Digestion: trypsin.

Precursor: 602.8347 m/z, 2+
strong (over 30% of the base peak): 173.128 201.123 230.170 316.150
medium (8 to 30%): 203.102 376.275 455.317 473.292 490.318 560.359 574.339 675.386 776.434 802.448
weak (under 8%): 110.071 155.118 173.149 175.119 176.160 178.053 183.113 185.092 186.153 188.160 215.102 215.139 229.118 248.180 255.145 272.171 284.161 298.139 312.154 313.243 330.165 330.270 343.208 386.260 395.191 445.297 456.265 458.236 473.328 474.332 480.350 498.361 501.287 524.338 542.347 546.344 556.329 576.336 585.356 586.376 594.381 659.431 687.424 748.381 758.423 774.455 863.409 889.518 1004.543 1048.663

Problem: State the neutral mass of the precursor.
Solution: Neutral mass = 2 × (m/z − 1.00728) = 1203.655 Da.

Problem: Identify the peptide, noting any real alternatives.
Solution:
- TVDLTDK(tmt)PS [99%]

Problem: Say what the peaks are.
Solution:
y2 203.102
y3 560.359
y4 675.386
y5 776.434
y6 889.518
y7 1004.543
b2 201.123
b3 316.150
y2-H2O 185.092
y3-H2O 542.347
y5-H2O 758.423
b2-H2O 183.113
b3-H2O 298.139
a2 173.128
internal VD 215.102
internal LT 215.139
internal DL 229.118
internal DLT-H2O 312.154
internal DLT 330.165
internal DK(tmt)-CO 445.297
internal K(tmt)P 455.317
internal DK(tmt) 473.292
internal TDK(tmt)-H2O 556.329
internal TDK(tmt) 574.339
internal LTDK(tmt) 687.424
intact tag 230.170

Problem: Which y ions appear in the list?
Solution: y2, y3, y4, y5, y6 and y7.

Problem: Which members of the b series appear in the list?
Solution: b2 and b3.

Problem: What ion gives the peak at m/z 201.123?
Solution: That's b2 at m/z 201.123, in other words the first 2 residues (TV), charge 1+.